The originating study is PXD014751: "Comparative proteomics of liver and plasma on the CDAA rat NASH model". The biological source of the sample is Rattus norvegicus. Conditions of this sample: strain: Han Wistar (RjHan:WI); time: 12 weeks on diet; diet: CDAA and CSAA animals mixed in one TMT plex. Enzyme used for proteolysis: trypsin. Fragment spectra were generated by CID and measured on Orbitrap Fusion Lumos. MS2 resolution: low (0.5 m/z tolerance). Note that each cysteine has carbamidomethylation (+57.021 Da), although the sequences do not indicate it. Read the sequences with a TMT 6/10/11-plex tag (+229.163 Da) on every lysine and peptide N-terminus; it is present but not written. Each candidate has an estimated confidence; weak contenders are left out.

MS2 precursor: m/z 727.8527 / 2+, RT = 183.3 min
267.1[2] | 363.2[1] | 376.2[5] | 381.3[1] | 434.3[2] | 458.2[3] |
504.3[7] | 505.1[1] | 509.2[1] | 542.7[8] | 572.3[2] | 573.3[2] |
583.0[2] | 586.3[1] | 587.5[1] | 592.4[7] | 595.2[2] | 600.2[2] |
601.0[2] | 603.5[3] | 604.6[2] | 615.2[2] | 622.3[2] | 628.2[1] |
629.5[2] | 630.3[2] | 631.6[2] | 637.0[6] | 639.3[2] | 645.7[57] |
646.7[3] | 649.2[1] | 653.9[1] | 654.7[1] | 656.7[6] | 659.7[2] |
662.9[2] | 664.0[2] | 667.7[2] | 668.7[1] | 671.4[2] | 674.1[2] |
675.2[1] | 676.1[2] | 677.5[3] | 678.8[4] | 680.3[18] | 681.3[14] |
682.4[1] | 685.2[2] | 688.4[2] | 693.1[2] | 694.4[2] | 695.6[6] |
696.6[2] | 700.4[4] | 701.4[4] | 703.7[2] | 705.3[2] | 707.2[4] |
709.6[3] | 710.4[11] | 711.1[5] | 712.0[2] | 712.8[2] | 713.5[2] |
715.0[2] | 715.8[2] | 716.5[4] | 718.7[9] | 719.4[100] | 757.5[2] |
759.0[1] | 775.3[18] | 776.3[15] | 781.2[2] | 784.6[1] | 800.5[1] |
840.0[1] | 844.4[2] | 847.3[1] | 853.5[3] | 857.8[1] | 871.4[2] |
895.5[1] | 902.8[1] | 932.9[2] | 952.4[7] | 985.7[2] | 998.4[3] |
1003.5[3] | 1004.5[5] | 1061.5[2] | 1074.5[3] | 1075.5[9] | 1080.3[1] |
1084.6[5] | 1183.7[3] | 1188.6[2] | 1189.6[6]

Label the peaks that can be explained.
680.3 y6 | 458.2 b2 | 775.3 b5 | 1003.5 b7 | 1074.5 b8 | 1188.6 b9 | 718.7 precursor-H2O 2+

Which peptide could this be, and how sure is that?
DIDTTPMANTF
Probability: 99%

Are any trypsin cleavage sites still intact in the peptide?
The peptide contains none.